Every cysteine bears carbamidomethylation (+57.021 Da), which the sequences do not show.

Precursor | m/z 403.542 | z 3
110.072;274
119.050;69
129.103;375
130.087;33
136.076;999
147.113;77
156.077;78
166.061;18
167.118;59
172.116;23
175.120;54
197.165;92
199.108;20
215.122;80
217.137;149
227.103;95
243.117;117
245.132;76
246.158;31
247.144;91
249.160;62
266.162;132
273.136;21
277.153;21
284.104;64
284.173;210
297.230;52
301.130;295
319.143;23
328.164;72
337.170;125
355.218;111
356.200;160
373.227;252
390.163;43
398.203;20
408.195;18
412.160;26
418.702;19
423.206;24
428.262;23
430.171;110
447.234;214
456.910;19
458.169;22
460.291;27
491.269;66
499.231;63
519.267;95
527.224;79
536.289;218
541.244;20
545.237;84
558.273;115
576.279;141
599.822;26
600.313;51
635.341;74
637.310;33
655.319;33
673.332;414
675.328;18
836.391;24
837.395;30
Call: KMLYPEYHK (prob. 0.99)
Matched intensity: 79%
Bonds covered: 6 of 8
Protein: Oxidative stress-induced growth inhibitor 1 (OSGIN1, Q9UJX0)
Measured neutral mass: 1207.604 Da
Residues the ladder does not order: K1-L3
Peak annotations:
* 110.072 = immonium H
* 129.103 = y1-H2O
* 130.087 = y1-NH3
* 136.076 = immonium Y
* 147.113 = y1
* 199.108 = int(PE-CO)
* 217.137 = int(ML-CO)
* 227.103 = int(PE)
* 243.117 = b2-NH3
* 245.132 = int(ML)
* 249.160 = int(LY-CO)
* 266.162 = y2-H2O
* 273.136 = int(YH-CO)
* 277.153 = int(LY)
* 284.173 = y2
* 301.130 = int(YH)
* 328.164 = y5-H2O++
* 337.170 = y5++
* 355.218 = b3-H2O
* 356.200 = b3-NH3
* 373.227 = b3
* 408.195 = int(MLY)
* 412.160 = int(EYH-H2O)
* 418.702 = y6++
* 430.171 = int(EYH)
* 447.234 = y3
* 519.267 = b4-NH3
* 527.224 = int(PEYH)
* 536.289 = b4
* 558.273 = y4-H2O
* 576.279 = y4
* 655.319 = y5-H2O
* 673.332 = y5
* 836.391 = y6

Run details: Sample species: Homo sapiens. Fragmentation was carried out by HCD.